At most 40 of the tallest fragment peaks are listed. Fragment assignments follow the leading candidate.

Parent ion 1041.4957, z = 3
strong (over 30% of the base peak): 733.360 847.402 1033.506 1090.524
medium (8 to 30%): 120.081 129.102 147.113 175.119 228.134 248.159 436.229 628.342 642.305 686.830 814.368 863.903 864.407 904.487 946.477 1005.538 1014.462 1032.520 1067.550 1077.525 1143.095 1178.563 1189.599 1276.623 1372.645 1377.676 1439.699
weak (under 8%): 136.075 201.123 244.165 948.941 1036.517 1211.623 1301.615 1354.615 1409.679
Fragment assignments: F immonium = 120.08, y1 = 175.12, internal-SL = 201.12, y3 = 436.23, b13-H2O 2+ = 642.31, b14 2+ = 686.83, y6 = 733.36, b17-H2O 2+ = 814.37, y7 = 847.40, b18-H2O 2+ = 863.90, b18-NH3 2+ = 864.41, y8 = 946.48, b10 = 1014.46, y9 = 1033.51, y10 = 1090.52, y11 = 1189.60, y12 = 1276.62, b13 = 1301.62, b14 = 1372.65, y13 = 1377.68
Matches:
- TEQGGAHFSVSSLAEGSVTSVGSVNPAENFR isolated at M+1 0.90
Modified residues: none; Cleavages seen: 13 of 30

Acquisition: The biological source of the sample is Homo sapiens. Recorded for this sample: method: strong cation exchange fractionation; extract: strong cation exchange peptide fraction; fraction: SCX fraction 5. The enzyme used for digestion was trypsin. These are HCD spectra.